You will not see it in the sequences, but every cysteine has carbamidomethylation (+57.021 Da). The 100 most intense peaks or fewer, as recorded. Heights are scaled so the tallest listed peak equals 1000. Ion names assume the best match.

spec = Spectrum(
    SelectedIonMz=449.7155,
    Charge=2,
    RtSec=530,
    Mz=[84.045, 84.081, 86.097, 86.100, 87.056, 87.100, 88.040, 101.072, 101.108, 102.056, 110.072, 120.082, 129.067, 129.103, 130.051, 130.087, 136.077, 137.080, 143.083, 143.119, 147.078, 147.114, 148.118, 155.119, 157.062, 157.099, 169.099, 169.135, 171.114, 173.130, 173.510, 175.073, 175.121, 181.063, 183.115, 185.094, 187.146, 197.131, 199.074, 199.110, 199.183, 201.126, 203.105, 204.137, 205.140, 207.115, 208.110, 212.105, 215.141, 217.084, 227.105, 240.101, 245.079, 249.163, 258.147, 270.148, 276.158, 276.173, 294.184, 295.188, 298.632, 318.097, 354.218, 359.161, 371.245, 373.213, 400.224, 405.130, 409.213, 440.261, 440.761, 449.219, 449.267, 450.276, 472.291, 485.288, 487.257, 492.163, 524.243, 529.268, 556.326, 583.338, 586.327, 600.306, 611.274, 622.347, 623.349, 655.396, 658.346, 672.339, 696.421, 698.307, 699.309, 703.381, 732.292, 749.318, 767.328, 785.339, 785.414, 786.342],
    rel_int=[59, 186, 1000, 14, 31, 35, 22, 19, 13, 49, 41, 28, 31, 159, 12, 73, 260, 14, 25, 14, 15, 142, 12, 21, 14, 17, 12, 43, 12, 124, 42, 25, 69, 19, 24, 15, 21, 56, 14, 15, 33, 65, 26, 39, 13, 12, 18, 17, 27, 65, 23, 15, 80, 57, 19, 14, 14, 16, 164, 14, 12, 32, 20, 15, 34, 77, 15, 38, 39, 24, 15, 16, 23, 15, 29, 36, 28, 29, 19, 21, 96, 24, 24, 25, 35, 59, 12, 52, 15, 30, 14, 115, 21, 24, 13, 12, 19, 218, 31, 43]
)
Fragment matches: 147.114 [y1] | 294.184 [y2] | 409.213 [y3] | 524.243 [y4] | 611.274 [y5] | 698.307 [y6] | 785.339 [y7] | 201.126 [b2] | 129.103 [y1-H2O] | 130.087 [y1-NH3] | 276.173 [y2-H2O] | 767.328 [y7-H2O] | 183.115 [b2-H2O] | 270.148 [b3-H2O] | 173.130 [a2] | 147.078 [internal-SS-CO] | 157.062 [internal-SS-H2O] | 175.073 [internal-SS] | 318.097 [internal-SDD] | 405.130 [internal-SSDD] | 84.081 [imm. K-NH3] | 86.097 [imm. L/I] | 88.040 [imm. D] | 101.108 [imm. K] | 120.082 [imm. F] | 87.100 [imm. L/I iso1] | 148.118 [y1 iso1] | 295.188 [y2 iso1] | 699.309 [y6 iso1] | 786.342 [y7 iso1]
Call: ISSSDDFK
Estimated confidence: firm
Alternatives: none
Formula: C38H59N9O16
Precursor error: +9.4 ppm
Matched intensity: 55%
Backbone bonds with an ion: 7 of 7
Measured neutral mass: 897.416 Da
Order taken from the database: none
Probable second peptide in the scan: KAEAEAYVNPEK [z=3] - 276.158 [y2] | 373.213 [y3] | 400.224 [b4] | 487.257 [y4] | 529.268 [b5] | 586.327 [y5] | 600.306 [b6]

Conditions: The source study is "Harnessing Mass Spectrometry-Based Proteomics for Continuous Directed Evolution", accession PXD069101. The sample was obtained from Saccharomyces cerevisiae. Recorded for this sample: method: nano C18 LC, Orbitrap Fusion DDA, label-free. Digestion of the proteins employed trypsin. Peptide fragmentation: HCD.